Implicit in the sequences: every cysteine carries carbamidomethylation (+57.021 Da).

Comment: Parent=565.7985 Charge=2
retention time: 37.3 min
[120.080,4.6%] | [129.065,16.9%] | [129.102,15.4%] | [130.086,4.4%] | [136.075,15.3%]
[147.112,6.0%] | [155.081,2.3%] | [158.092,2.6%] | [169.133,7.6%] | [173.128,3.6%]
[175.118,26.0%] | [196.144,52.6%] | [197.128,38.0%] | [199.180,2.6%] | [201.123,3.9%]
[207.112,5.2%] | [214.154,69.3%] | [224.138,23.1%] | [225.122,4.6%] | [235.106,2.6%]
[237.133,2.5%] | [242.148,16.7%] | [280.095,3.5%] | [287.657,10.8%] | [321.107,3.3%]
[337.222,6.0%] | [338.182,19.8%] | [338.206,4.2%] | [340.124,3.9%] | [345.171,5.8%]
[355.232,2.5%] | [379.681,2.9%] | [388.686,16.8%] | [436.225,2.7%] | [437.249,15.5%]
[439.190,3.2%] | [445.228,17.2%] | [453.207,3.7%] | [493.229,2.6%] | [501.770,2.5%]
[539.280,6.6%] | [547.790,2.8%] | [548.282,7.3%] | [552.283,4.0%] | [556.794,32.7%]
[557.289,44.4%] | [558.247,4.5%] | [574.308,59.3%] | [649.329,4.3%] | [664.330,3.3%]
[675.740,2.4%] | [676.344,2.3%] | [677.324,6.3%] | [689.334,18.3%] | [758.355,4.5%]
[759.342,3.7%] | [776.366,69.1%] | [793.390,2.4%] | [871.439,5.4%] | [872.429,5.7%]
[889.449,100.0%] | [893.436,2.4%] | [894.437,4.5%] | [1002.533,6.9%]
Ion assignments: 175.118 (y1) | 338.182 (y2) | 437.249 (y3) | 574.308 (y4) | 287.657 (y4^2) | 689.334 (y5) | 345.171 (y5^2) | 776.366 (y6) | 388.686 (y6^2) | 889.449 (y7) | 445.228 (y7^2) | 1002.533 (y8) | 501.770 (y8^2) | 242.148 (b2) | 355.232 (b3) | 557.289 (b5) | 158.092 (y1-17) | 758.355 (y6-18) | 759.342 (y6-17) | 379.681 (y6-18^2) | 871.439 (y7-18) | 872.429 (y7-17) | 436.225 (y7-18^2) | 224.138 (b2-18) | 225.122 (b2-17) | 337.222 (b3-18) | 338.206 (b3-17) | 539.280 (b5-18) | 676.344 (b6-18) | 677.324 (b6-17) | 214.154 (a2) | 556.794 (parent-18^2) | 173.128 (internal LS-28) | 201.123 (internal LS) | 237.133 (internal HV) | 340.124 (internal SDH) | 439.190 (internal SDHV) | 453.207 (internal LSDH) | 136.075 (Imm-Y)
Best candidate: QILSDHVYR
Chance of being right: 0.99
Runners-up: n/a
Chemical formula: C50H79N15O15
Share of listed intensity explained: 76%
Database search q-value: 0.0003
Protein match: Nebulin (Neb, A0A571BF58)
Taxon: Mus musculus
Specificity: one end was not made by the enzyme
Stretches of unproven order: none

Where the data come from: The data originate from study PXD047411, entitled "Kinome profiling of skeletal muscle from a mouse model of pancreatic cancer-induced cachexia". Taxonomy: Mus musculus. Sample details: strain: C57BL/6J; material: quadriceps muscle; extract: multiplexed kinase inhibitor bead enrichment. Protease used: trypsin. Measured on Q Exactive HF (HCD).